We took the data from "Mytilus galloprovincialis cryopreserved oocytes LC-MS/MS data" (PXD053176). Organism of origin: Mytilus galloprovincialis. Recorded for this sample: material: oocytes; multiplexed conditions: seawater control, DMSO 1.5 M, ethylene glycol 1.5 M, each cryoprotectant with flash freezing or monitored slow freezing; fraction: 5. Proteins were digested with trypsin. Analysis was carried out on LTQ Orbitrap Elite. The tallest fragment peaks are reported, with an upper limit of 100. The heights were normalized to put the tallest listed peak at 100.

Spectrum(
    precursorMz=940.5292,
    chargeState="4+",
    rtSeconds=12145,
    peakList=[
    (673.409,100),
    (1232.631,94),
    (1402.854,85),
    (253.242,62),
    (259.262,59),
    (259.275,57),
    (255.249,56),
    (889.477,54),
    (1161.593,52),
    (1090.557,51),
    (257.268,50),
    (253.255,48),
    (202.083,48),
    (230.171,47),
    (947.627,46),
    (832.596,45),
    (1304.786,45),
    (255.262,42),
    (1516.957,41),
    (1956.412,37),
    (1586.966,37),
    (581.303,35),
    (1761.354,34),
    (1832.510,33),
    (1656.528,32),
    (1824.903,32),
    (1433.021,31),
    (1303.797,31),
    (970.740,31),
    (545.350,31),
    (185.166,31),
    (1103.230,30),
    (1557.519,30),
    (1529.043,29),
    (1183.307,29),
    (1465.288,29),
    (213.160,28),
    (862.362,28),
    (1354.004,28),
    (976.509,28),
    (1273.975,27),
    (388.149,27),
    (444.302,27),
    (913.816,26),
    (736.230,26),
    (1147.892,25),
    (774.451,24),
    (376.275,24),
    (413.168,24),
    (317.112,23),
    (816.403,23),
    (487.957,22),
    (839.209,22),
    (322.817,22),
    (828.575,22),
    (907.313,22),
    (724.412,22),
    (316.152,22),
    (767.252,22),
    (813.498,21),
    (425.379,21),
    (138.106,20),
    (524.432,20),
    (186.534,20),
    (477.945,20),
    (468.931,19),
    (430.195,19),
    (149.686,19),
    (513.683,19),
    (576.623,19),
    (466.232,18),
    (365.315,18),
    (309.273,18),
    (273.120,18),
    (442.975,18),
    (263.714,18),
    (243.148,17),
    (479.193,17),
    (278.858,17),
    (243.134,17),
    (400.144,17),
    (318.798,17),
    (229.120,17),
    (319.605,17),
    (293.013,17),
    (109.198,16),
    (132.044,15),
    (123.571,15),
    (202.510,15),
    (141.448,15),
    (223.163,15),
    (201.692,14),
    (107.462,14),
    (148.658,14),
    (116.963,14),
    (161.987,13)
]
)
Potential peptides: {"(tmt)-ITTQTDSNAAVANSDLVIEAIVENIDVK(tmt)K(tmt)": "secure"}
Mods: a TMT 6/10/11-plex tag on the N-terminus, a TMT 6/10/11-plex tag on K28 and a TMT 6/10/11-plex tag on K29 | Monoisotopic mass: 3758.0922 Da | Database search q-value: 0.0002 | Protein: 3-hydroxyacyl-CoA dehydrogenase (MGAL_10B063718, A0A8B6DN32) | Residues: 95-123 | Precursor neutral mass: 3758.088 Da | Order not fixed by the main ion series: I1-T2, V11-E19, A20-I21, E23-I25, V27-K28
Peak labels: b4 = 673.409, b10 = 1232.631, y8 = 1402.854, b6 = 889.477, b9 = 1161.593, b8 = 1090.557, tag ion = 230.171, y4 = 947.627, y3 = 832.596, y10 = 1586.966, y7 = 1303.797, b3 = 545.350, b7 = 976.509, internal-DSNA = 388.149, b2 = 444.302, b5 = 774.451, y1 = 376.275, internal-SDL = 316.152, internal-NSDL = 430.195, internal-SNA = 273.120